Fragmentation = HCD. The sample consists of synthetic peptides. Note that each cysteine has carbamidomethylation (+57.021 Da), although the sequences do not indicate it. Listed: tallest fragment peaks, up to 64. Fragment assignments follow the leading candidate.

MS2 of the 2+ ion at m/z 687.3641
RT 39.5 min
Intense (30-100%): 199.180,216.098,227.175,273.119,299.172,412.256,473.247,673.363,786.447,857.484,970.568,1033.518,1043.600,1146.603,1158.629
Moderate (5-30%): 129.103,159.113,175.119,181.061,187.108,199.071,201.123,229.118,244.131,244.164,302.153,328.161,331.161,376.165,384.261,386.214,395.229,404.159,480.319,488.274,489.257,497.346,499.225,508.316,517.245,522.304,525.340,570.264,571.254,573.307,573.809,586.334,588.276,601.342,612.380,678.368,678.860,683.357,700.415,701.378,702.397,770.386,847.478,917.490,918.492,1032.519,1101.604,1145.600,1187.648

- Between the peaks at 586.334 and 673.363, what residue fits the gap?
  The step is 87.029; serine (S) has residue mass 87.032 and matches it.

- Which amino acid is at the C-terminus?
  That is arginine (R).

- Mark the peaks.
  175.119 is y1+, 386.214 is y3+, 473.247 is y4+, 586.334 is y5+, 673.363 is y6+, 786.447 is y7+, 857.484 is y8+, 970.568 is y9+, 1101.604 is y10+, 1158.629 is y11+, 216.098 is b2+, 273.119 is b3+, 404.159 is b4+, 517.245 is b5+, 588.276 is b6+, 199.071 is b2-NH3+, 571.254 is b6-NH3+, 683.357 is b7-H2O+, 770.386 is b8-H2O+, 376.165 is a4+, 201.123 is int(LS), 302.153 is int(GML)

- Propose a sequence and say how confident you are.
  #1 SQGMLALSISPNR, probability 0.99